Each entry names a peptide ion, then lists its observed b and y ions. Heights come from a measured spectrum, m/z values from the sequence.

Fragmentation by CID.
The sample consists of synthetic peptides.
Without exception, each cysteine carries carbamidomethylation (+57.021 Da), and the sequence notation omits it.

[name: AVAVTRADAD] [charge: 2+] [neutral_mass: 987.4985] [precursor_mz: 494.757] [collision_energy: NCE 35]
171.113,21.0 [b2];
205.082,11.0 [y2];
242.150,22.0 [b3];
299.687,1.0 [b6(2+)];
320.109,4.0 [y3];
341.218,21.0 [b4];
374.185,2.0 [y7(2+)];
391.146,8.0 [y4];
392.719,7.0 [b8(2+)];
409.704,21.0 [y8(2+)];
428.238,45.0 [b9(2+)];
442.266,12.0 [b5];
459.238,5.0 [y9(2+)];
547.247,17.0 [y5];
598.367,17.0 [b6];
648.295,61.0 [y6];
669.404,9.0 [b7];
747.363,32.0 [y7];
784.431,27.0 [b8];
818.400,100.0 [y8];
855.468,12.0 [b9]

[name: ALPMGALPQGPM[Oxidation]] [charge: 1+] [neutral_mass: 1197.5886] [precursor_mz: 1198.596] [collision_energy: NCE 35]
448.186,1.0 [y4];
470.243,1.0 [b5];
541.280,2.0 [b6];
545.239,100.0 [y5];
654.364,9.0 [b7];
658.323,9.0 [y6];
751.417,2.0 [b8];
786.381,4.0 [y8];
879.476,9.0 [b9];
936.497,20.0 [b10];
1014.475,80.0 [y10];
1033.550,3.0 [b11]

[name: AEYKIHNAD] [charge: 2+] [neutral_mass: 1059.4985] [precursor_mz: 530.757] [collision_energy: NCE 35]
201.087,21.0 [b2];
205.082,3.0 [y2];
228.596,1.0 [y4(2+)];
319.125,8.0 [y3];
364.150,18.0 [b3];
371.698,1.0 [b6(2+)];
428.719,52.0 [b7(2+)];
430.717,100.0 [y7(2+)];
456.184,38.0 [y4];
464.238,49.0 [b8(2+)];
492.245,8.0 [b4];
495.238,6.0 [y8(2+)];
569.268,20.0 [y5];
605.329,14.0 [b5];
697.363,14.0 [y6];
742.388,32.0 [b6];
856.431,2.0 [b7];
860.426,35.0 [y7];
989.469,3.0 [y8]

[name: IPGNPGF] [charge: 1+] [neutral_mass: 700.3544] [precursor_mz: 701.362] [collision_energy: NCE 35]
223.108,3.0 [y2];
268.166,4.0 [b3];
320.160,44.0 [y3];
382.208,100.0 [b4];
434.203,9.0 [y4];
479.261,6.0 [b5];
491.225,3.0 [y5];
536.283,31.0 [b6];
588.278,65.0 [y6]

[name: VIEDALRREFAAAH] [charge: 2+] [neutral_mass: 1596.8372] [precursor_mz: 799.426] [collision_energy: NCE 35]
227.114,1.0 [y2];
298.151,3.0 [y3];
369.188,2.0 [y4];
457.229,2.0 [b4];
477.280,2.0 [b8(2+)];
479.254,3.0 [y8(2+)];
516.257,10.0 [y5];
528.266,7.0 [b5];
535.796,2.0 [y9(2+)];
541.801,14.0 [b9(2+)];
571.315,100.0 [y10(2+)];
615.336,37.0 [b10(2+)];
628.828,39.0 [y11(2+)];
641.350,4.0 [b6];
645.299,5.0 [y6];
650.854,9.0 [b11(2+)];
686.373,38.0 [b12(2+)];
693.350,7.0 [y12(2+)];
721.891,69.0 [b13(2+)];
749.892,6.0 [y13(2+)];
953.553,13.0 [b8];
957.501,1.0 [y8];
1070.585,3.0 [y9];
1082.595,3.0 [b9];
1141.623,2.0 [y10];
1229.664,2.0 [b10];
1256.649,1.0 [y11];
1442.775,8.0 [b13]